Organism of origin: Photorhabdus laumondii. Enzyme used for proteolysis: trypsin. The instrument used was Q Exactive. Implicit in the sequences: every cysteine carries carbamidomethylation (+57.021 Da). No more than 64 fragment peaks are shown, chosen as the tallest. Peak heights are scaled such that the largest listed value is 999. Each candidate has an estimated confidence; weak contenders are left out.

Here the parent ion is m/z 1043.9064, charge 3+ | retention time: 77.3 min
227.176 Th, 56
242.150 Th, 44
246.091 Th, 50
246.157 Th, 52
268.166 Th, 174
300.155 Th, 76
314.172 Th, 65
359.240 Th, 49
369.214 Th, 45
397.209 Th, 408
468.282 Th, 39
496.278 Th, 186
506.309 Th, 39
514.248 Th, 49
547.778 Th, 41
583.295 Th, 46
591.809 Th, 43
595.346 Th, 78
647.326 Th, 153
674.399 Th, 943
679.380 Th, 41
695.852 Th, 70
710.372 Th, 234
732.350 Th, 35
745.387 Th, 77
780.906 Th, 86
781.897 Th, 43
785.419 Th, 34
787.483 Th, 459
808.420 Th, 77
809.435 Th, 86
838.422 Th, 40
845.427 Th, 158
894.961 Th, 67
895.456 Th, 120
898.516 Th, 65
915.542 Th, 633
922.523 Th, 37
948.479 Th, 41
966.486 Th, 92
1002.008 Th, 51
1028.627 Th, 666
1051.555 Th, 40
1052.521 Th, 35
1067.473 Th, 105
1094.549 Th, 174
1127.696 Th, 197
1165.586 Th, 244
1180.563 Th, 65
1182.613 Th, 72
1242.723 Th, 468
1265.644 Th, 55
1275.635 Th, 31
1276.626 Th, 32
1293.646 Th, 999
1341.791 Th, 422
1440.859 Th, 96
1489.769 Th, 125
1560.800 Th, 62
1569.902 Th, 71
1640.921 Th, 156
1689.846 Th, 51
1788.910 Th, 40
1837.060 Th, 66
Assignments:
- 1293.646: b12
- 674.399: y6
- 1028.627: y9
- 915.542: y8
- 1242.723: y11
- 787.483: y7
- 1341.791: y12
- 397.209: internal PVAE
- 1165.586: b11
- 1127.696: y10
- 496.278: internal PVAEV
- 268.166: internal PVA
- 1094.549: b10
- 845.427: b16++
- 647.326: b12++
- 1489.769: b14
- 895.456: b8
- 1440.859: y13
- 966.486: b9
- 780.906: b15++
- 595.346: internal PVAEVV
- 745.387: b14++
- 808.420: b7
- 300.155: internal VAE
- 1569.902: y14
- 695.852: b13++
- 894.961: b17++
- 1837.060: y17
- 898.516: y8-NH3
- 314.172: internal VVD
- 1560.800: b15
- 227.176: b2
- 1265.644: a12
- 246.157: y2
- 1002.008: b19++
- 1689.846: b16
- 359.240: y3
- 583.295: b11++
- 242.150: internal IQ
- 948.479: b9-H2O
- 547.778: b10++
- 679.380: b6
- 1788.910: b17
- 506.309: y4
- 1276.626: b12-NH3
- 1275.635: b12-H2O
Best match: IITDVHESAQAQPVAEVVDVIQLPAFLAR
Chance of being right: 99%
Lower-ranked matches: none close
Formula: C141H229N37O43
Calculated monoisotopic mass: 3128.6870 Da
Precursor mass error: +3.3 ppm
Explained intensity: 87%
Bonds covered: 22 of 28
Observed mass: 3128.697 Da
Order taken from the database: T3-H6, P24-A25, A28-R29